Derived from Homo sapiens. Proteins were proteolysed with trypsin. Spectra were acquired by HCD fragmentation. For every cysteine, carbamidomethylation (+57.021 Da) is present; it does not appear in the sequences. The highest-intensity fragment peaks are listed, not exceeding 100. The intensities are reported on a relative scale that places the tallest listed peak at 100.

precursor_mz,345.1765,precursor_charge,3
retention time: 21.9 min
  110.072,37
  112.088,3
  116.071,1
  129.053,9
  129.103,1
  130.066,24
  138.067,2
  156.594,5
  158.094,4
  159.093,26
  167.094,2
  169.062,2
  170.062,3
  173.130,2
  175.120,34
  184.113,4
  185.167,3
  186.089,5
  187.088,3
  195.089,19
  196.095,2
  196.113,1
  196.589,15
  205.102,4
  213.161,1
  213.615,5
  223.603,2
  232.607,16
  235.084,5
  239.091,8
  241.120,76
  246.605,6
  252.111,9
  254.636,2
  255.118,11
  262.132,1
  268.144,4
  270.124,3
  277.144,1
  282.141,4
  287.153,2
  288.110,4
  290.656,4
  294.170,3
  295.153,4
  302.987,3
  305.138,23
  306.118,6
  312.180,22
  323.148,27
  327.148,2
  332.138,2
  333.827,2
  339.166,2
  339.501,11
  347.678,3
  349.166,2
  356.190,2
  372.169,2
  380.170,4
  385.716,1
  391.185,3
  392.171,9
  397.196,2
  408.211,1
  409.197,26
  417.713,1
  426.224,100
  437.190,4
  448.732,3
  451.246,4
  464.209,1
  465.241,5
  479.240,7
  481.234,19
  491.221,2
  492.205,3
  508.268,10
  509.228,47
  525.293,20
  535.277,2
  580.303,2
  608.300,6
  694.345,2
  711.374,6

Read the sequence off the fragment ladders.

A neutral mass of 1032.508 Da follows from the precursor at m/z 345.1765 with charge 3+.

We read the y series from the C-terminus, starting from water plus a proton (19.018):
y1 175.120: +156.102 = R
y2 312.180: +137.060 = H
y3 426.224: +114.044 = N
y4 525.293: +99.069 = V
y5 711.374: +186.081 = W
Mass difference, last y ion to MH+: 322.14 = an open gap

b series, N-terminal residue first, counted from a proton (1.007):
b2 195.089: +194.082 = a gap that may be G + H (this step gives no order)
b3 323.148: +128.059 = Q
b4 509.228: +186.080 = W
b5 608.300: +99.072 = V
Subtracting water and the last b ion from MH+: 407.20 = an open gap

Combined: [194.082 Da]QWVNHR. These steps give only the mass of each gap.

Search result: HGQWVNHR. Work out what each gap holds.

Gap 194.082 -> HG (194.080)
The whole peptide comes to 1032.500 Da, against 1032.508 measured.

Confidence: 99%
Fragment annotation:
y1 175.120
y2 312.180
y2^2+ 156.594
y3 426.224
y3^2+ 213.615
y4 525.293
y5 711.374
y5^2+ 356.190
y7^2+ 448.732
b2 195.089
b3 323.148
b4 509.228
b4^2+ 255.118
b5 608.300
y1-NH3 158.094
y2-H2O 294.170
y3-H2O 408.211
y3-NH3 409.197
y3-NH3^2+ 205.102
y4-NH3 508.268
y4-NH3^2+ 254.636
y5-NH3 694.345
y5-NH3^2+ 347.678
b3-H2O 305.138
b4-H2O 491.221
b4-NH3 492.205
b4-NH3^2+ 246.605
a2 167.094
a3 295.153
a4 481.234
a5 580.303
precursor-NH3^3+ 339.501
int(GQ) 186.089
int(NH) 252.111
int(GQW) 372.169
Imm-H 110.072
Imm-R-NH3 112.088
Imm-W 159.093